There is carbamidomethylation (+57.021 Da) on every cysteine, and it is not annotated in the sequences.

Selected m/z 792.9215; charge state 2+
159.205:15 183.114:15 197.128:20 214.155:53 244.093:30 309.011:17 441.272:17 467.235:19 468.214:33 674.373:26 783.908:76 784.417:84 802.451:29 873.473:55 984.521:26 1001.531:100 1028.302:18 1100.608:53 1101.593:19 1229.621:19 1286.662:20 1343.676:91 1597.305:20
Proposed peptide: QIGGEVQAQASIVER (99%)
Mods: none; Mass error: +1.1 ppm; Intensity explained: 81%; Backbone bonds with an ion: 8 of 14; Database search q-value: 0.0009; Protein's organism: Hypsibius exemplaris; Stretches of unproven order: Q1-I2, A10-R15
Peak annotations:
- 1001.53: y9
- 1343.68: y13
- 784.42: precursor-NH3^2
- 783.91: precursor-H2O^2
- 873.47: y8
- 214.16: a2
- 1100.61: y10
- 468.21: b5-NH3
- 244.09: internal GGE
- 802.45: y7
- 674.37: y6
- 984.52: y9-NH3
- 1286.66: y12
- 1229.62: y11

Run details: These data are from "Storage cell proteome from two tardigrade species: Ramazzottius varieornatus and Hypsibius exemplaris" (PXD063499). Organisms in this study: Ramazzottius varieornatus and Hypsibius exemplaris. Experimental condition: material: storage cells; treatment: starved 48 h. The protease here was trypsin. The instrument in this experiment was Orbitrap Exploris 480; ions were fragmented by HCD.